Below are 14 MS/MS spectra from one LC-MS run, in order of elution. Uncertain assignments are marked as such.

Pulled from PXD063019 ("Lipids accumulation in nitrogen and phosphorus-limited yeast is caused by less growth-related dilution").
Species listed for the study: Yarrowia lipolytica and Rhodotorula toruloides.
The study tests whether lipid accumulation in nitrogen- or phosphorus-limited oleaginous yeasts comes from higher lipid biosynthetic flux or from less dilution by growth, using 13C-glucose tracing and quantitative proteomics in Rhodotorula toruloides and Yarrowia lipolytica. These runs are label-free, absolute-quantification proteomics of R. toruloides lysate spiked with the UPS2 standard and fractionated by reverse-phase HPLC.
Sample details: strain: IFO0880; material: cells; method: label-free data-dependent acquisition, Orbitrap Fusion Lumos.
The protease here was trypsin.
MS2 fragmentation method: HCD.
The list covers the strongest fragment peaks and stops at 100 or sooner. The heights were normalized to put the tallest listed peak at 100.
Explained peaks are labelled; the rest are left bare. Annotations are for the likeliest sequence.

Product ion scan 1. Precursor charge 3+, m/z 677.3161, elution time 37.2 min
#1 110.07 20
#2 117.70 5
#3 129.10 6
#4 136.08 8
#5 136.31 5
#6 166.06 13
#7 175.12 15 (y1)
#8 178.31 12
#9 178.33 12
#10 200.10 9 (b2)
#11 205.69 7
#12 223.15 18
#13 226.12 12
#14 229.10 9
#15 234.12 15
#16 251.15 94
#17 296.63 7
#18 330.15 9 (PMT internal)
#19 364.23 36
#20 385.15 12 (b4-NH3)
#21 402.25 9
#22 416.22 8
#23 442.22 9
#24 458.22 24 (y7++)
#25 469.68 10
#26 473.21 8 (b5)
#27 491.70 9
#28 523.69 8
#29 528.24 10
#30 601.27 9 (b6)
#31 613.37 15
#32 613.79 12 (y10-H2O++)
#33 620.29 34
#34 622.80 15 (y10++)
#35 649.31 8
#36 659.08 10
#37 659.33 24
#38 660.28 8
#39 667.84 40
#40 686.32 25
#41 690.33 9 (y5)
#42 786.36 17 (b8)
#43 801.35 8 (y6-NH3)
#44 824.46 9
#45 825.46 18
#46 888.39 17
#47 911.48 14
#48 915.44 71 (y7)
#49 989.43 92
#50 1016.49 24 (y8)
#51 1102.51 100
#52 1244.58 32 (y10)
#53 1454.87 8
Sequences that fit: {"QAMAAQGQPMTPQQMQQR": "90%"}
Elemental formula: C81H136N28O27S3
Precursor mass error: -1.3 ppm
Explained intensity: 26%
Backbone bonds with an ion: 8 of 17
Protein match: DNA helicase (FGENESH: predicted gene_2.97, A0A0K3C8U2)
Location: 340-357
Precursor neutral mass: 2028.926 Da

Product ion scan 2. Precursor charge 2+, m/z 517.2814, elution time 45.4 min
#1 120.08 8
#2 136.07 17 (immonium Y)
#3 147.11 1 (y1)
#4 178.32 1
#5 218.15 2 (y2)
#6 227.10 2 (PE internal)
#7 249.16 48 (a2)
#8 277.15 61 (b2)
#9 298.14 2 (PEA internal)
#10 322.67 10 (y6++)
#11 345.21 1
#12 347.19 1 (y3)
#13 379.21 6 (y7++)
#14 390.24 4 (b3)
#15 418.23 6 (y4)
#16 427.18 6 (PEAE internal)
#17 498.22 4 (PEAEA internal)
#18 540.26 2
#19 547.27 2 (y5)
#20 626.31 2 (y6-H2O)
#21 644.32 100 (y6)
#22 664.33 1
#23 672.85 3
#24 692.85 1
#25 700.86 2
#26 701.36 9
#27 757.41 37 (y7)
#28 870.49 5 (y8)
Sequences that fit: {"YLIPEAEAK": "99%"}
Elemental formula: C48H76N10O15
Precursor mass error: -0.9 ppm
Explained intensity: 92%
Backbone bonds with an ion: 8 of 8
Precursor neutral mass: 1032.548 Da

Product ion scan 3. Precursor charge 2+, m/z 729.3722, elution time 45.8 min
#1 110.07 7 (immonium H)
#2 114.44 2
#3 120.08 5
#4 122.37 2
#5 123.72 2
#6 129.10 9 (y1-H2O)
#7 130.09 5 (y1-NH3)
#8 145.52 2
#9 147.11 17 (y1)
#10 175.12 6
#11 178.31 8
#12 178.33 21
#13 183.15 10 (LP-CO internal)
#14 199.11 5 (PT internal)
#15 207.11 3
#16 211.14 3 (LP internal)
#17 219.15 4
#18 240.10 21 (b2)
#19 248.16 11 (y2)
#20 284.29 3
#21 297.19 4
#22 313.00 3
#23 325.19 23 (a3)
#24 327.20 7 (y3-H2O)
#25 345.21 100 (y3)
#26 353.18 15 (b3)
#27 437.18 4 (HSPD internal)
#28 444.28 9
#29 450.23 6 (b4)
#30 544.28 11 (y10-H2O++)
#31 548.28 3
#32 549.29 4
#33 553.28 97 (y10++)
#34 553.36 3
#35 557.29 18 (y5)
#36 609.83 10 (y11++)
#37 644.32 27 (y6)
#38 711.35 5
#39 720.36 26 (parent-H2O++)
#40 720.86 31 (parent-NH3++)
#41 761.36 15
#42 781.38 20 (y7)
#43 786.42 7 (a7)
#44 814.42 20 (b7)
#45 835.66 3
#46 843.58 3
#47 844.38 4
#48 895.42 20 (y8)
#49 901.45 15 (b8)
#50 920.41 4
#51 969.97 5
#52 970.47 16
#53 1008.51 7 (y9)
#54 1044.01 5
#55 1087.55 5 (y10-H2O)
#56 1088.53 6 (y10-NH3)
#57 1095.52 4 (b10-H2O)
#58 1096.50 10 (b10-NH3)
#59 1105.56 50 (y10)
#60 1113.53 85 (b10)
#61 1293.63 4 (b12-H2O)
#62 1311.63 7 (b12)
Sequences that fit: {"[-17.0265]-QQLPLNHSPDPTK": "99%"}
Elemental formula: C64H100N18O21
Precursor mass error: -0.8 ppm
Explained intensity: 83%
Backbone bonds with an ion: 10 of 12
Precursor neutral mass: 1456.730 Da

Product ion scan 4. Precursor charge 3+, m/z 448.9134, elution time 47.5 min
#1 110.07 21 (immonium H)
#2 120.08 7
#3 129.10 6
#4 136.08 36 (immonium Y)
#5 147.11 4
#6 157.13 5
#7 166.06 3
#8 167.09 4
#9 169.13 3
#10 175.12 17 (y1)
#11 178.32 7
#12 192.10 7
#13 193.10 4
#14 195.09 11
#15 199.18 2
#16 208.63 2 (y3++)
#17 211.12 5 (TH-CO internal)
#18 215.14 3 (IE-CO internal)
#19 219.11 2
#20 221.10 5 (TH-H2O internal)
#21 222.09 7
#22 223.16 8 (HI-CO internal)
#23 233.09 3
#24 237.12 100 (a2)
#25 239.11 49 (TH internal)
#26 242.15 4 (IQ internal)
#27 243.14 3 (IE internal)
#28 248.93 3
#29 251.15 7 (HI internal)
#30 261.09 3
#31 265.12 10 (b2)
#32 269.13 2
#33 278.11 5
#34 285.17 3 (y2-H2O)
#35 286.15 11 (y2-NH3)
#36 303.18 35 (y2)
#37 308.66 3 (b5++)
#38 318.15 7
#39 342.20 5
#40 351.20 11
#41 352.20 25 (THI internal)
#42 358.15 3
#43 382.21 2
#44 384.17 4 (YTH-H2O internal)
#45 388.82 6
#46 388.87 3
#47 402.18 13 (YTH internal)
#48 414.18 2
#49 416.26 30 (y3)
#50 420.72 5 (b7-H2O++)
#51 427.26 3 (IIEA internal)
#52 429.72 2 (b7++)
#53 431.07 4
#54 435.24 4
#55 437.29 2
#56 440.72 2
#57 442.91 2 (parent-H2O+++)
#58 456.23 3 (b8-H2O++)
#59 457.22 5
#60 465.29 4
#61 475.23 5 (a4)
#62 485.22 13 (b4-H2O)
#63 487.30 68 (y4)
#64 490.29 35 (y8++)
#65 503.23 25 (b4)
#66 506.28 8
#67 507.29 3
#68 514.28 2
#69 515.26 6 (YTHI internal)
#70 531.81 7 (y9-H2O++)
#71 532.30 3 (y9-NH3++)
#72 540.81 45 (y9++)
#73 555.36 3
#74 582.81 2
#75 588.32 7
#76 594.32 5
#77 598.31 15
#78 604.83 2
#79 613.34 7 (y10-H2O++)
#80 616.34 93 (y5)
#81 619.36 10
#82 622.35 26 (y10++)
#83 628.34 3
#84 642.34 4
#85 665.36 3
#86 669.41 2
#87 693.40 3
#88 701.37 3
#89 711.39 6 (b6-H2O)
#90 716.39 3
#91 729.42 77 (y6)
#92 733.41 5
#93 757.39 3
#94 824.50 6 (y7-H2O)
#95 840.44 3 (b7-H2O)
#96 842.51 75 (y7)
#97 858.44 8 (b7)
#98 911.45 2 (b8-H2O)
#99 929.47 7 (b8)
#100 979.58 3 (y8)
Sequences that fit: {"TYTHIIEAIQR": "99%"}
Elemental formula: C60H97N17O18
Precursor mass error: -1.0 ppm
Explained intensity: 80%
Backbone bonds with an ion: 10 of 10
Precursor neutral mass: 1343.718 Da

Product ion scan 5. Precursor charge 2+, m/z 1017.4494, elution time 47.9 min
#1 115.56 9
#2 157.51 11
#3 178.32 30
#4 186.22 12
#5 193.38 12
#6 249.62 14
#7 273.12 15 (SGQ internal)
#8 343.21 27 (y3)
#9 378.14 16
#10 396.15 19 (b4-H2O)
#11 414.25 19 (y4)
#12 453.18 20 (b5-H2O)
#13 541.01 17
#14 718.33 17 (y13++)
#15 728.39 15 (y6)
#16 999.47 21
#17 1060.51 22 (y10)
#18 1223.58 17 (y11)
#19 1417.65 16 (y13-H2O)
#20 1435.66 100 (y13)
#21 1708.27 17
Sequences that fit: {"[-17.0265]-QQSSGQPDYSSSAWQAPAR": "90%"}
Elemental formula: C86H124N26O32
Precursor mass error: -1.6 ppm
Explained intensity: 65%
Backbone bonds with an ion: 6 of 18
Precursor neutral mass: 2032.884 Da

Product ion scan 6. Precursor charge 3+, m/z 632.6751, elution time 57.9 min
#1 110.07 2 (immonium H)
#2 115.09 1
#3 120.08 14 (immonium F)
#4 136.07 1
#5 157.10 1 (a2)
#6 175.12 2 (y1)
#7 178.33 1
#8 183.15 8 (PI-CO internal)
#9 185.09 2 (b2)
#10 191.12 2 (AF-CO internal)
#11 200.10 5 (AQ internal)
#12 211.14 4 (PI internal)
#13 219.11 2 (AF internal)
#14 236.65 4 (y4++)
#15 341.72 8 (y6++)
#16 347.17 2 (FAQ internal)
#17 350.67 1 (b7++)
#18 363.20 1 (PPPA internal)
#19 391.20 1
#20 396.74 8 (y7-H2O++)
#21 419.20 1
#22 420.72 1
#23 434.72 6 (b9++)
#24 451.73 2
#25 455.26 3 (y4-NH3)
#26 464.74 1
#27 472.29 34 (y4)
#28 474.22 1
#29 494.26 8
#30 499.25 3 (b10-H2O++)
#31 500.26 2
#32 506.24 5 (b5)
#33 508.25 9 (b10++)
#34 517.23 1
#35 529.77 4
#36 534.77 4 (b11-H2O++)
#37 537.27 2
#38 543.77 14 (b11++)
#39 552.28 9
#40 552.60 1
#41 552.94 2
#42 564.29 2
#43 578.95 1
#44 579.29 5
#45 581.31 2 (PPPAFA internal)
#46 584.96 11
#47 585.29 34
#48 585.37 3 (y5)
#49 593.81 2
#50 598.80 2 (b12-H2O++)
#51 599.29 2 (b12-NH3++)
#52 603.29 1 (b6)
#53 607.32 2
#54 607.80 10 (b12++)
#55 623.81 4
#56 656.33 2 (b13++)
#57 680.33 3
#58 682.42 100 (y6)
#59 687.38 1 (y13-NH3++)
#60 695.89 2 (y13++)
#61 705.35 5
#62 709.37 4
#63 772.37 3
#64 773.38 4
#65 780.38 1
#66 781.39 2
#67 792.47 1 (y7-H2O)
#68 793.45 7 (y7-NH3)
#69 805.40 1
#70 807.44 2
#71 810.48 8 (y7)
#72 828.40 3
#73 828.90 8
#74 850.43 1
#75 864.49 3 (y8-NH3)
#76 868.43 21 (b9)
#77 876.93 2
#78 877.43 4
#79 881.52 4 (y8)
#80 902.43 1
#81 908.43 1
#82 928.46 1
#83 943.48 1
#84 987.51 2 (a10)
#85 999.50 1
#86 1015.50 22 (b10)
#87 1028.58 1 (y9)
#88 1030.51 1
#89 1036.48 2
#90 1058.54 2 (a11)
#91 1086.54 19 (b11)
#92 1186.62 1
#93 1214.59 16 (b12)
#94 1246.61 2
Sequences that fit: {"SPSPHPPPAFAQPIPLSR": "99%"}
Elemental formula: C88H134N24O23
Precursor mass error: -1.0 ppm
Explained intensity: 71%
Backbone bonds with an ion: 11 of 17
Precursor neutral mass: 1895.003 Da

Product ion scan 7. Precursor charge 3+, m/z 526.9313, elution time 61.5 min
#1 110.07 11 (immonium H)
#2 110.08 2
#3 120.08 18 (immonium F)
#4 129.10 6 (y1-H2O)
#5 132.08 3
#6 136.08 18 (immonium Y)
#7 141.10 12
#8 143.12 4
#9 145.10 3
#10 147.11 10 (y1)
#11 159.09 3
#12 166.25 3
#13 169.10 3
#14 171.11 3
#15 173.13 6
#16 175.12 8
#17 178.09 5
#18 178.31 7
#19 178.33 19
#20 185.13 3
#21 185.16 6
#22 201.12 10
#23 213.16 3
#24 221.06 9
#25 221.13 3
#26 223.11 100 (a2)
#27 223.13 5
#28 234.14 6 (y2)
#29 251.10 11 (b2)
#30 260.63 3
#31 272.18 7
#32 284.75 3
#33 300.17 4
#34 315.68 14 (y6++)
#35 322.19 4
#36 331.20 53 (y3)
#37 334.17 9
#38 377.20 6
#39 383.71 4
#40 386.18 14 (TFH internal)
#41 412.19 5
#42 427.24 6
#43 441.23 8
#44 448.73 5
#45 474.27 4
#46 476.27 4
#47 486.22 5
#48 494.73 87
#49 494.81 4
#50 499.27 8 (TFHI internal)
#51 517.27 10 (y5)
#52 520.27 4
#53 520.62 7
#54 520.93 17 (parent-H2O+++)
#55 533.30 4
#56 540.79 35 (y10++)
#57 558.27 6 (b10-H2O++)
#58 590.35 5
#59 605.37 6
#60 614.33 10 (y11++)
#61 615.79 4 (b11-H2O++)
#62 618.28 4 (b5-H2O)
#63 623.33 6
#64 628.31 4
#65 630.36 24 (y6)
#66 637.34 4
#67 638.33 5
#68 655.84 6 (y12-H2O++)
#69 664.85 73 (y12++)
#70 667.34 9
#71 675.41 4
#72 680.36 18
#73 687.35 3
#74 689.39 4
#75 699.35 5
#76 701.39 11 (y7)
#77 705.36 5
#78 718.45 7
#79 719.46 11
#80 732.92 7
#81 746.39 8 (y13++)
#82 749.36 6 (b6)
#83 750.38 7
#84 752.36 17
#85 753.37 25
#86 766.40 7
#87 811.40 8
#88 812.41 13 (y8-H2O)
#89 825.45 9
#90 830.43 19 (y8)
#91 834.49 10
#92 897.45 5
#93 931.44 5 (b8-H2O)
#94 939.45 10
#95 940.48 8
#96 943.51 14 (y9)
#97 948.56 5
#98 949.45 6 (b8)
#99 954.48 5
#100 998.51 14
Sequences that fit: {"SYTFHIEALADPSK": "99%"}
Elemental formula: C72H107N17O23
Precursor mass error: -0.3 ppm
Explained intensity: 50%
Backbone bonds with an ion: 12 of 13
Precursor neutral mass: 1577.772 Da

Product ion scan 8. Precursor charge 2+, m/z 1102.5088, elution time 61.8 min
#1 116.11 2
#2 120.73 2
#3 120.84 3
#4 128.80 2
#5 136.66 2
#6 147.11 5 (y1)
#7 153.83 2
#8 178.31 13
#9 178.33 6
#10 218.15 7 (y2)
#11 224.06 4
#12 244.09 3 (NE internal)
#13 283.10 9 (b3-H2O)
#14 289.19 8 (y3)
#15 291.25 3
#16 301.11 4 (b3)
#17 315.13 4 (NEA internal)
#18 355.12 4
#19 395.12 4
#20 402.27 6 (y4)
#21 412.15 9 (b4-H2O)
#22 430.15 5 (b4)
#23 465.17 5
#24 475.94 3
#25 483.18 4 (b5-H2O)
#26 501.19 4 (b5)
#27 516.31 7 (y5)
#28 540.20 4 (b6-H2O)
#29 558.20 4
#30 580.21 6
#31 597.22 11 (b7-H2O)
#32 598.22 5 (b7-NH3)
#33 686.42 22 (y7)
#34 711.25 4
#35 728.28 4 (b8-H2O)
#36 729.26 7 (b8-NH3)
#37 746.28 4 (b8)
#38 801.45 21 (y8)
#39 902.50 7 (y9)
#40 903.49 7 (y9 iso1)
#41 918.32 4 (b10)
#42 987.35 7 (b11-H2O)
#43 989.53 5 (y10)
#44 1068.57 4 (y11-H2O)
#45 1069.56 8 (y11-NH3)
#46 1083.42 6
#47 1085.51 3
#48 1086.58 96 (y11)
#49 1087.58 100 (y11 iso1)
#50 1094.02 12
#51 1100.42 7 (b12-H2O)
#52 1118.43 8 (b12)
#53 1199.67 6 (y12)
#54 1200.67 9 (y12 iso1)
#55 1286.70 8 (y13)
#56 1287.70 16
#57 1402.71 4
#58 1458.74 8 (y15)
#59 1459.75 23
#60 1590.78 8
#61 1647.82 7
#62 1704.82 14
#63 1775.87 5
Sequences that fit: {"EGNEAGGMGDSLPSTDGLNLAAK": "99%"}
Elemental formula: C89H146N26O37S
Precursor mass error: -1.5 ppm
Explained intensity: 72%
Backbone bonds with an ion: 16 of 22
Precursor neutral mass: 2203.003 Da

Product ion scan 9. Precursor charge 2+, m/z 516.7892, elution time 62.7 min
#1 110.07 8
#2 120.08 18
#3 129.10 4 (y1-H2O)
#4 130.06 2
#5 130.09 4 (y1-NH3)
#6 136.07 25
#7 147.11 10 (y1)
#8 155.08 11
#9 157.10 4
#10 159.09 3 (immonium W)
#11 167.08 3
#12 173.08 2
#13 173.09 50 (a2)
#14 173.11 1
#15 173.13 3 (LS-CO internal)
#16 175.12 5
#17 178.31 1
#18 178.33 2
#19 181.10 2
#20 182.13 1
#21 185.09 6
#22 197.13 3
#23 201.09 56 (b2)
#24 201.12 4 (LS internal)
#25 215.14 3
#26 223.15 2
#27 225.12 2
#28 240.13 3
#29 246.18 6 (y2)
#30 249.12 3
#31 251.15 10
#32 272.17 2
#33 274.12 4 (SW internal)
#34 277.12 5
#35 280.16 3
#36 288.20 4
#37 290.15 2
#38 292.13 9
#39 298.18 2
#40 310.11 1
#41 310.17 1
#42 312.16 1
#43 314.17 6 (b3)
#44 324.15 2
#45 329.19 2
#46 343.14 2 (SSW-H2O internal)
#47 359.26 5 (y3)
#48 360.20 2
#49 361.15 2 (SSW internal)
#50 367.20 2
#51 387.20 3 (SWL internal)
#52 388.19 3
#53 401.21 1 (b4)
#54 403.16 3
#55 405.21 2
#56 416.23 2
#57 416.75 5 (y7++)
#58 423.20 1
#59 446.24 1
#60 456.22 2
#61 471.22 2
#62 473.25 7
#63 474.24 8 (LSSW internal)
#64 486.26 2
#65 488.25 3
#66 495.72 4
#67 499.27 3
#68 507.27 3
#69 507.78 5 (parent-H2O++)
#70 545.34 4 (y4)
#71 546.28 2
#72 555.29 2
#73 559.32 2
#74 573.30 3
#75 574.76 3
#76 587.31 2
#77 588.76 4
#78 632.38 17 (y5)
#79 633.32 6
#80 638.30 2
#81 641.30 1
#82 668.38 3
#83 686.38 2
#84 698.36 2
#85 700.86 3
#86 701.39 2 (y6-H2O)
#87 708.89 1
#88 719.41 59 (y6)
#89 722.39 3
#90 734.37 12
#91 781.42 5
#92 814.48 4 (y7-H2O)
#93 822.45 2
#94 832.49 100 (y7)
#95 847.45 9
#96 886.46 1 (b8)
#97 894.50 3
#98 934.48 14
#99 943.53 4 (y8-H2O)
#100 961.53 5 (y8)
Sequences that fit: {"AELSSWLVK": "99%"}
Elemental formula: C48H77N11O14
Precursor mass error: -1.3 ppm
Explained intensity: 58%
Backbone bonds with an ion: 8 of 8
Precursor neutral mass: 1031.564 Da

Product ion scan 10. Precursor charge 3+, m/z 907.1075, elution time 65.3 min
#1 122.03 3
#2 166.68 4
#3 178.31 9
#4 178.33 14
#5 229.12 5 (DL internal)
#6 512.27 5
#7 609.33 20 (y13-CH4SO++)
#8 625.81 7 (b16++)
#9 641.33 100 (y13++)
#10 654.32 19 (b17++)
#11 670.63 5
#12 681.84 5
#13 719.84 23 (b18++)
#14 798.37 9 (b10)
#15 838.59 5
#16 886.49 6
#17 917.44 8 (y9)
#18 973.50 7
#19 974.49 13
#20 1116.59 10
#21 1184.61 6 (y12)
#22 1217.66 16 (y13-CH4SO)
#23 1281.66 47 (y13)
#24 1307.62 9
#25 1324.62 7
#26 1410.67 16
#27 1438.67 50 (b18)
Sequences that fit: {"GGAGGRPGGMPGLGGAGMPPLGPGGM[+15.9949]PDLSK": "60%"}
Precursor neutral mass: 2718.301 Da

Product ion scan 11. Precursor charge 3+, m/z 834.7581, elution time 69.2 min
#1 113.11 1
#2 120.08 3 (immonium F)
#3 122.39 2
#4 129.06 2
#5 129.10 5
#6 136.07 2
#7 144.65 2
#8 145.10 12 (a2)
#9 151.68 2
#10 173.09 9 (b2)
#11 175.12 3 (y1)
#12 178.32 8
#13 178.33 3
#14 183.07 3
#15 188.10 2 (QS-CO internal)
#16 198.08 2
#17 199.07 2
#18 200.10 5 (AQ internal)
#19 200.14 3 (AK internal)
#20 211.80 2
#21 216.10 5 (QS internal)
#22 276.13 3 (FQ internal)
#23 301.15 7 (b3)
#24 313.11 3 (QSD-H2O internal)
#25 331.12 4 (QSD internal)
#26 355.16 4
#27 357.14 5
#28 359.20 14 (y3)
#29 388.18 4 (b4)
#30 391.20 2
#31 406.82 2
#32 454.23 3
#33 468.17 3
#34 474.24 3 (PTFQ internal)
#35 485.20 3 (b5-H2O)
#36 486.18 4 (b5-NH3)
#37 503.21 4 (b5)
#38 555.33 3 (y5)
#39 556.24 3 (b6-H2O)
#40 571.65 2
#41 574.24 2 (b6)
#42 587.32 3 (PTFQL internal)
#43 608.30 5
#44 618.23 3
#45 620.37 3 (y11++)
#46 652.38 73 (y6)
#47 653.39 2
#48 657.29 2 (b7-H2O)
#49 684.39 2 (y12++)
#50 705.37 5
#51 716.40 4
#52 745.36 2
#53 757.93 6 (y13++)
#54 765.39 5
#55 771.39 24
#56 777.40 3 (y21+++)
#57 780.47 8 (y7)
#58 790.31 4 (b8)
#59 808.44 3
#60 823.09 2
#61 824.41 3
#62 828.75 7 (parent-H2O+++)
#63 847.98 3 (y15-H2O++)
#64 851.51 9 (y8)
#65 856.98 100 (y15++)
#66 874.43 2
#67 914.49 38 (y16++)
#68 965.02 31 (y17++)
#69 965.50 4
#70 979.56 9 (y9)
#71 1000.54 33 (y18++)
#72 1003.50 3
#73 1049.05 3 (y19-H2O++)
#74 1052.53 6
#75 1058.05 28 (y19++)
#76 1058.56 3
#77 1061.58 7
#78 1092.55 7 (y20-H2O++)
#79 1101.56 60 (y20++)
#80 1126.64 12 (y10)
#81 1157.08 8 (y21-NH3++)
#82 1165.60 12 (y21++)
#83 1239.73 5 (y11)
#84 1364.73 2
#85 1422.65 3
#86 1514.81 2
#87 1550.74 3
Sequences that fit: {"TAQSDATDPTFQLFQAKPPVPSR": "99%"}
Elemental formula: C111H172N30O36
Precursor mass error: -1.0 ppm
Explained intensity: 79%
Backbone bonds with an ion: 18 of 22
Precursor neutral mass: 2501.252 Da

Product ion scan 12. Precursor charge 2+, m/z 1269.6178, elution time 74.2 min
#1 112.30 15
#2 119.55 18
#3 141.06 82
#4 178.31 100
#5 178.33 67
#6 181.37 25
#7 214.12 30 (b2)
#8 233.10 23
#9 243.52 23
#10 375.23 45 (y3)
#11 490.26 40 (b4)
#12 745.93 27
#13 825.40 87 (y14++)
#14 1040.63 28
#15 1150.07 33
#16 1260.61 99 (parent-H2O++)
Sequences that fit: {"NVYIGNLDESVTEETLRDDLSR": "60%"}
Precursor neutral mass: 2537.221 Da

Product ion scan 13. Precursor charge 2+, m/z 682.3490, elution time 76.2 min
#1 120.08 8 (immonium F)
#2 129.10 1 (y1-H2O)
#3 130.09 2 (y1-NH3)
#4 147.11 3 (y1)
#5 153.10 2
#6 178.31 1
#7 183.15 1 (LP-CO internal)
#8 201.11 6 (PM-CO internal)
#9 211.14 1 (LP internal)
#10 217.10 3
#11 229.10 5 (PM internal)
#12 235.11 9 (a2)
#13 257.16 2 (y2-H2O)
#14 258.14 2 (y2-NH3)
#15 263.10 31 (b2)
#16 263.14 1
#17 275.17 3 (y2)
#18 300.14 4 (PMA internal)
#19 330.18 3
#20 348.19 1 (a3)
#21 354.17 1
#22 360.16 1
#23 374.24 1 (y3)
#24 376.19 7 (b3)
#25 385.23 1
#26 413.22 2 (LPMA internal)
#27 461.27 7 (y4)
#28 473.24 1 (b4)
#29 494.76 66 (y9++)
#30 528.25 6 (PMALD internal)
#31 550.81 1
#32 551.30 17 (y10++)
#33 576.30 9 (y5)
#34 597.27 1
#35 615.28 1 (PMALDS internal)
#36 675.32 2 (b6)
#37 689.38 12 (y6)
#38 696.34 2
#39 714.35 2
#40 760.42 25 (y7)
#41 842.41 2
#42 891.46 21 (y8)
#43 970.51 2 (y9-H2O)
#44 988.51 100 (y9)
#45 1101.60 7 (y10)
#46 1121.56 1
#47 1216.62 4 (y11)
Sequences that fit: {"FDLPMALDSVQK": "99%"}
Elemental formula: C61H98N14O19S
Precursor mass error: -1.4 ppm
Explained intensity: 94%
Backbone bonds with an ion: 11 of 11
Precursor neutral mass: 1362.683 Da

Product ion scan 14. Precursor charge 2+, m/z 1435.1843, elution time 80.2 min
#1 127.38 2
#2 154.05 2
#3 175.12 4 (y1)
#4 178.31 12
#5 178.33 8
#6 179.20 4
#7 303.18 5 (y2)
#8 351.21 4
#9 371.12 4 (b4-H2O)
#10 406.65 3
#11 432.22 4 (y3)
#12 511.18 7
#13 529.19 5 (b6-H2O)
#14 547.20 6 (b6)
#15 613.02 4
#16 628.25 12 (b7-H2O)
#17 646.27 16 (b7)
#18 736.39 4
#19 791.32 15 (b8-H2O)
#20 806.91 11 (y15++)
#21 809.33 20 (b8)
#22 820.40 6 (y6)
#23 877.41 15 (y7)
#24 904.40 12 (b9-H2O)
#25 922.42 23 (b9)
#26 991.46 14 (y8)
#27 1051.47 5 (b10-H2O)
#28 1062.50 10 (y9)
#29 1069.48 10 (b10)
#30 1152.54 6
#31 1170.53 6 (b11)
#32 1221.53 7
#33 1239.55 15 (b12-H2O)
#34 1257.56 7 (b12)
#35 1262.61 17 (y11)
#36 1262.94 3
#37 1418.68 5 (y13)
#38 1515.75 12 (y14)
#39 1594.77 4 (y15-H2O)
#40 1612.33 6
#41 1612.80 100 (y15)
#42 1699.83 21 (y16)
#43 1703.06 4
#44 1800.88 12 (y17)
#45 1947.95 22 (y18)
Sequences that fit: {"EGDSSAVYIFTSPPGVSLANGPQYEQR": "99%"}
Elemental formula: C126H189N33O44
Precursor mass error: -0.9 ppm
Explained intensity: 85%
Backbone bonds with an ion: 17 of 26
Precursor neutral mass: 2868.354 Da